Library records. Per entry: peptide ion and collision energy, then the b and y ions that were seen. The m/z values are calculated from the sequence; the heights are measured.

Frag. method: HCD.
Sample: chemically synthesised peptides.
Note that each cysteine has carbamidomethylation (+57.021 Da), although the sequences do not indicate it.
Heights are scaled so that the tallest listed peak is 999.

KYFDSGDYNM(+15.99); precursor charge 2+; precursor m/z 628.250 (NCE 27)
mz=166.0532; int=999; id=y1
mz=280.0962; int=471; id=y2
mz=292.1656; int=130; id=b2
mz=439.2340; int=193; id=b3
mz=443.1595; int=119; id=y3
mz=554.2609; int=333; id=b4
mz=615.2079; int=30; id=y5
mz=641.2930; int=107; id=b5
mz=698.3144; int=105; id=b6
mz=702.2399; int=46; id=y6
mz=813.3414; int=796; id=b7
mz=817.2668; int=23; id=y7
mz=964.3353; int=30; id=y8
mz=976.4047; int=613; id=b8
mz=1090.4476; int=566; id=b9

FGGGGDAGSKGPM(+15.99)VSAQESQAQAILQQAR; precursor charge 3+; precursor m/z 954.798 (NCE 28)
mz=175.1190; int=154; id=y1
mz=205.0972; int=74; id=b2
mz=246.1561; int=188; id=y2
mz=262.1186; int=48; id=b3
mz=308.1823; int=13; id=y5^2+
mz=319.1401; int=49; id=b4
mz=374.2146; int=364; id=y3
mz=376.1616; int=40; id=b5
mz=464.2722; int=21; id=y8^2+
mz=491.1885; int=170; id=b6
mz=499.7907; int=11; id=y9^2+
mz=502.2732; int=583; id=y4
mz=562.2256; int=106; id=b7
mz=563.8200; int=26; id=y10^2+
mz=568.2455; int=71; id=b13^2+
mz=607.3360; int=26; id=y11^2+
mz=615.3573; int=999; id=y5
mz=617.7797; int=72; id=b14^2+
mz=619.2471; int=46; id=b8
mz=661.2957; int=77; id=b15^2+
mz=696.8143; int=104; id=b16^2+
mz=706.2791; int=61; id=b9
mz=728.4413; int=647; id=y6
mz=735.8866; int=36; id=y13^2+
mz=760.8436; int=175; id=b17^2+
mz=771.4052; int=26; id=y14^2+
mz=799.4785; int=810; id=y7
mz=825.3649; int=206; id=b18^2+
mz=834.3741; int=129; id=b10
mz=868.8809; int=111; id=b19^2+
mz=891.3955; int=165; id=b11
mz=927.5370; int=762; id=y8
mz=932.9102; int=94; id=b20^2+
mz=968.4287; int=174; id=b21^2+
mz=986.4995; int=34; id=y18^2+
mz=998.5742; int=749; id=y9
mz=1015.0102; int=30; id=y19^2+
mz=1032.4580; int=80; id=b22^2+
mz=1067.9766; int=137; id=b23^2+
mz=1079.0576; int=36; id=y20^2+
mz=1124.5186; int=63; id=b24^2+
mz=1126.6327; int=259; id=y10
mz=1135.4836; int=63; id=b13
mz=1151.0845; int=81; id=y22^2+
mz=1181.0607; int=25; id=b25^2+
mz=1186.6030; int=74; id=y23^2+
mz=1213.6648; int=431; id=y11
mz=1234.5521; int=152; id=b14
mz=1244.1165; int=28; id=y24^2+
mz=1245.0898; int=26; id=b26^2+
mz=1272.6272; int=18; id=y25^2+
mz=1321.5841; int=62; id=b15
mz=1329.6487; int=23; id=y27^2+
mz=1342.7074; int=217; id=y12
mz=1392.6212; int=85; id=b16
mz=1470.7660; int=114; id=y13
mz=1520.6798; int=49; id=b17
mz=1541.8031; int=58; id=y14
mz=1628.8351; int=43; id=y15
mz=1649.7224; int=36; id=b18

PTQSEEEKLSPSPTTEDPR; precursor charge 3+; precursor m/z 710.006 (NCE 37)
mz=175.1190; int=99; id=y1
mz=199.1077; int=65; id=b2
mz=272.1717; int=999; id=y2
mz=327.1663; int=32; id=b3
mz=387.1987; int=6; id=y3
mz=414.1983; int=12; id=b4
mz=516.2413; int=8; id=y4
mz=543.2409; int=12; id=b5
mz=617.2889; int=16; id=y5
mz=672.2835; int=14; id=b6
mz=718.3366; int=19; id=y6
mz=801.3261; int=16; id=b7
mz=815.3893; int=52; id=y7
mz=902.4214; int=18; id=y8
mz=929.4211; int=18; id=b8
mz=999.4742; int=62; id=y9
mz=1042.5051; int=8; id=b9
mz=1086.5062; int=25; id=y10
mz=1129.5371; int=9; id=b10
mz=1199.5902; int=16; id=y11